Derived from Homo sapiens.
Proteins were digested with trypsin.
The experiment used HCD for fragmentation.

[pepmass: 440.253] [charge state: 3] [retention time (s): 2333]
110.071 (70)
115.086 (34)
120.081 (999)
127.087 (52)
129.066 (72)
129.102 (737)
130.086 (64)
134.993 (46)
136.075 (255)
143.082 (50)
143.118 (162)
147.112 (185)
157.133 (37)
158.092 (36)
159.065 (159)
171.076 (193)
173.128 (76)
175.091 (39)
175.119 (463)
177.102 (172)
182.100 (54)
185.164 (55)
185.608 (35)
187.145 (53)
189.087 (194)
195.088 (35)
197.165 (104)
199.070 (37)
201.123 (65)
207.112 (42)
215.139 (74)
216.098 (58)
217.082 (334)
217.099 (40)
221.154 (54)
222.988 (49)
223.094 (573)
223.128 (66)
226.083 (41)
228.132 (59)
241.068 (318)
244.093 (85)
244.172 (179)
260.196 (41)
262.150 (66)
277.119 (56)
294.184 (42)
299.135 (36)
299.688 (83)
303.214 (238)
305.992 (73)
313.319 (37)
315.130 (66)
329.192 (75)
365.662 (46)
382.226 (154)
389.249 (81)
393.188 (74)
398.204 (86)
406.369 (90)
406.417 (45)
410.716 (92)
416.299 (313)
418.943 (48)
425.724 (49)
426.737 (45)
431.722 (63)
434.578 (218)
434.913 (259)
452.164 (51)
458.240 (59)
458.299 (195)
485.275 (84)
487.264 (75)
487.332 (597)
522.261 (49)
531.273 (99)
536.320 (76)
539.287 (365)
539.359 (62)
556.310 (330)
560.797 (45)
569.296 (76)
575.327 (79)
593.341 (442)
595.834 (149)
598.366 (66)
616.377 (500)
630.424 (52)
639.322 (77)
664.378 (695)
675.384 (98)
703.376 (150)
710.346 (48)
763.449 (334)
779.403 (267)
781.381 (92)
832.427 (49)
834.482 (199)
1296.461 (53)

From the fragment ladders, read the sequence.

The precursor at m/z 440.253, charge 3+, has a neutral mass of 1317.737 Da.

y series (read from the C-terminus; start 19.018, water plus a proton):
y1 175.119: +156.101 = R
y2 303.214: +128.095 = K
y3 416.299: +113.085 = L/I
y4 487.332: +71.033 = A
y5 616.377: +129.045 = E
y6 763.449: +147.072 = F
y7 834.482: +71.033 = A
From the end of the y ladder to the whole peptide (MH+): 484.26 = unidentified residues

With a proton (1.007) as the starting point, the b ladder from the N-terminus reads:
b(n) 485.275: +484.268 = unidentified residues
b(n) 556.310: +71.035 = A
b(n) 703.376: +147.066 = F
b(n) 832.427: +129.051 = E

That gives <484.268>AFEALKR; these steps do not settle the rest. I and L are not distinguished.

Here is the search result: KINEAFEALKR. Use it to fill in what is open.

The gap of 484.268 is KINE, calculated 484.265.
Its calculated mass is 1317.740 Da, and the precursor gives 1317.737.

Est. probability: 99%
Matched peaks: immonium F = 120.08, y1-NH3+ = 158.09, y1+ = 175.12, y4++ = 244.17, y5-H2O++ = 299.69, y2+ = 303.21, int NEA = 315.13, y6++ = 382.23, y3+ = 416.30, p-NH3+++ = 434.58, p-NH3+++ iso1 = 434.91, b4+ = 485.28, y4+ = 487.33, y9++ = 539.29, b5+ = 556.31, y10++ = 595.83, y5-H2O+ = 598.37, y5+ = 616.38, a6+ = 675.38, b6+ = 703.38, y6+ = 763.45, b7+ = 832.43, y7+ = 834.48